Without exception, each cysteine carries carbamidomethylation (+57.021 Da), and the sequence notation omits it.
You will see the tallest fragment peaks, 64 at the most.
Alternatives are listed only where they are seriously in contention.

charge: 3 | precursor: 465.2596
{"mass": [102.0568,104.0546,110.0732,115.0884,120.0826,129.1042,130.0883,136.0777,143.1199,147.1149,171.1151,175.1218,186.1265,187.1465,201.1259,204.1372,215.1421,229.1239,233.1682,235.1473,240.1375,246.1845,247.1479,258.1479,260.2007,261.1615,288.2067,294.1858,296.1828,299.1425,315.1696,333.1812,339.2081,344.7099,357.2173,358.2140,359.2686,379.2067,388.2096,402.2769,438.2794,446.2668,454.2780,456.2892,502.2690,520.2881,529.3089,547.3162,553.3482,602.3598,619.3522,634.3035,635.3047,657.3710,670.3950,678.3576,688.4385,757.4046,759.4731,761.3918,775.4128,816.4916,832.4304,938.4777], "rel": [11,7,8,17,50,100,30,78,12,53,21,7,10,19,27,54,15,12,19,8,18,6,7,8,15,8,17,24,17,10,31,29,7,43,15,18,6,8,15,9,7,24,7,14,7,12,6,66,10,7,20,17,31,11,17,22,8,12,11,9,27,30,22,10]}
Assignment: VEKVYPMTLEGK
Confidence: 99%
Close rivals: none
Calculated mass: 1392.7323 Da
Mass error: +17.7 ppm
Bonds covered: 10 of 11
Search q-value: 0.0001
Order not shown by the fragments: V1-E2
Peak labels:
imm E 102.0568
imm M 104.0546
y1-H2O+ 129.1042
y1-NH3+ 130.0883
imm Y 136.0777
y1+ 147.1149
y2-H2O+ 186.1265
int TL-CO 187.1465
a2+ 201.1259
y2+ 204.1372
int TL 215.1421
b2+ 229.1239
int EK-H2O 240.1375
int EK 258.1479
y3-H2O+ 315.1696
y3+ 333.1812
b3-H2O+ 339.2081
b3+ 357.2173
y7-H2O++ 379.2067
y7++ 388.2096
b4-H2O+ 438.2794
y4+ 446.2668
b4+ 456.2892
y5-H2O+ 529.3089
y5+ 547.3162
b5+ 619.3522
y6+ 678.3576
y7-H2O+ 757.4046
y7+ 775.4128
y8+ 938.4777

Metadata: Conditions of this sample: material: bacterial cells; medium: meat simulation medium; time: exponential growth phase. Digested with trypsin. Peptides were fragmented with HCD and the spectra were recorded on Q Exactive HF-X.